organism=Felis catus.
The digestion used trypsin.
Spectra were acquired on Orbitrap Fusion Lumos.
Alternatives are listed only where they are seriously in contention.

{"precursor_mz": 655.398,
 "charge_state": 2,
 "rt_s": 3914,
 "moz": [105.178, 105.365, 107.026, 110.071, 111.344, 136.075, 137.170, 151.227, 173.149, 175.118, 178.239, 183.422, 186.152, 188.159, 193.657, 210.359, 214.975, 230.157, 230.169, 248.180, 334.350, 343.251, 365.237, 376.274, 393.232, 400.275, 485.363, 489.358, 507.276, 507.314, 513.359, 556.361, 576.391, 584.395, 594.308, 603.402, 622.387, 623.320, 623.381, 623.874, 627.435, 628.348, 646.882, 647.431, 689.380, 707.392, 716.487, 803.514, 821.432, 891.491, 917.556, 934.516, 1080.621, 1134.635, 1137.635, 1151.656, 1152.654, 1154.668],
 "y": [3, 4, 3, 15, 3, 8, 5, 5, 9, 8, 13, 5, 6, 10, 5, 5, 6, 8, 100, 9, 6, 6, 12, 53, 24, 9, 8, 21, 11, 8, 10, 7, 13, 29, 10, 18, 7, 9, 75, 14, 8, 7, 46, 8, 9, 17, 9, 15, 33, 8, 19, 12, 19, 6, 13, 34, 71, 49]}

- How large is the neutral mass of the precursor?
  1308.781 Da = 2 × (m/z − 1.00728).

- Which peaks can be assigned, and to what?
  376.274	y1
489.358	y2
603.402	y3
716.487	y4
803.514	y5
917.556	y6
393.232	b1
507.276	b2
594.308	b3
707.392	b4
821.432	b5
934.516	b6
689.380	b4-18
365.237	a1
646.882	prec-17^2
136.075	imm. Y
230.169	whole tag

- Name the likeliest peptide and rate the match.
  [+229.1629]-YNSLNLK[+229.1629], 99%

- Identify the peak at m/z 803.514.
  You are looking at y5 at m/z 803.514, which corresponds to the last 5 residues (SLNLK), charge 1+.

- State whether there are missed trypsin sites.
  None were missed.